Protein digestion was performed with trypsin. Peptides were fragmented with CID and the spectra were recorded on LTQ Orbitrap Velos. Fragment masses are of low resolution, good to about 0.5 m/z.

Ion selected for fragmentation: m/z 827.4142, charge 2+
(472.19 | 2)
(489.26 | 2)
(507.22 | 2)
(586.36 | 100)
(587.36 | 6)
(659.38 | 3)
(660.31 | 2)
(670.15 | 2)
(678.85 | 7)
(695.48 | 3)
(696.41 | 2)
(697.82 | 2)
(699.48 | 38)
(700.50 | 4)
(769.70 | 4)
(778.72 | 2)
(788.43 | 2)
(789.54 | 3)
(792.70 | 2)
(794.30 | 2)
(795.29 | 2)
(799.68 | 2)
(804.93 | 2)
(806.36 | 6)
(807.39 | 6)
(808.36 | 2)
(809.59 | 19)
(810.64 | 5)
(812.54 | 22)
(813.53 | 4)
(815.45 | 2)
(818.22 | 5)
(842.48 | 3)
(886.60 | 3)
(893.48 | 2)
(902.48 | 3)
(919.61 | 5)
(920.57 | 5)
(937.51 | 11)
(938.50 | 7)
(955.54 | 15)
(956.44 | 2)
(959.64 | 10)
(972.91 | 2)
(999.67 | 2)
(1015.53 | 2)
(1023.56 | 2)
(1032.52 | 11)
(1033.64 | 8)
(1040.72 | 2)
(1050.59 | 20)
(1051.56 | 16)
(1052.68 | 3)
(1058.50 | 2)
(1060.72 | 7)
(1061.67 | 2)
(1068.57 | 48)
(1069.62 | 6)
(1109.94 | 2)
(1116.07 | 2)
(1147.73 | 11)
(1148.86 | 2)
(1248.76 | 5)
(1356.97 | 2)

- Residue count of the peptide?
  15 amino acid residues.

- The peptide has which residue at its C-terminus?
  Arginine (R)

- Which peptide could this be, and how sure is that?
  SGNFTSTFLLPQDAR (prob. 0.99)

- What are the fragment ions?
  586.36,y5
587.36,y5+i
695.48,b7
699.48,y6
700.50,y6+i
812.54,y7
813.53,y7+i
842.48,b8
937.51,b9-H2O
955.54,b9
956.44,b9+i
959.64,y8
1050.59,b10-H2O
1060.72,y9
1061.67,y9+i
1068.57,b10
1069.62,b10+i
1147.73,y10
1148.86,y10+i
1248.76,y11

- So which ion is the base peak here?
  m/z 586.36 is assigned as y5, that is, the last 5 residues (PQDAR), charge 1+.

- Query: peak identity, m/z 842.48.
  m/z 842.48 corresponds to b8, i.e. the first 8 residues (SGNFTSTF), charge 1+.